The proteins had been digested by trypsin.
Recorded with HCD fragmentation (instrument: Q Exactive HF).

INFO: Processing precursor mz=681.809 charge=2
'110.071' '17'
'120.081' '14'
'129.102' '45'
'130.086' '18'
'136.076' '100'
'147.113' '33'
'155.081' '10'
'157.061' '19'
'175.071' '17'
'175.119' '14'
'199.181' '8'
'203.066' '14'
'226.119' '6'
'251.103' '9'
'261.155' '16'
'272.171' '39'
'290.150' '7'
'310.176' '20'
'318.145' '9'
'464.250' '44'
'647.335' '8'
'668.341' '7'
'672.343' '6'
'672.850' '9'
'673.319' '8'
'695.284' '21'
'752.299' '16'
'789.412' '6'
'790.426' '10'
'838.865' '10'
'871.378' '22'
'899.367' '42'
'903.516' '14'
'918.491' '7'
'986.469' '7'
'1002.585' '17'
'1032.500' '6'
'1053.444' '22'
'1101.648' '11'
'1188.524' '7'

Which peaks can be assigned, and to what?
- y1, 147.113
- y2, 310.176
- y4, 464.250
- y6, 668.341
- b5, 695.284
- b6, 752.299
- b7, 899.367
- b9, 1053.444
- y1-H2O, 129.102
- y1-NH3, 130.086
- a7, 871.378
- internal-PG, 155.081
- internal-PGY, 318.145
- F immonium, 120.081
- Y immonium, 136.076

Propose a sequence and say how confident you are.
RMEYDGFPGYK
Reliability: 99%

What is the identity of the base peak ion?
m/z 136.076 represents Y immonium, namely the immonium ion of tyrosine.

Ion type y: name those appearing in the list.
y1, y2, y4 and y6.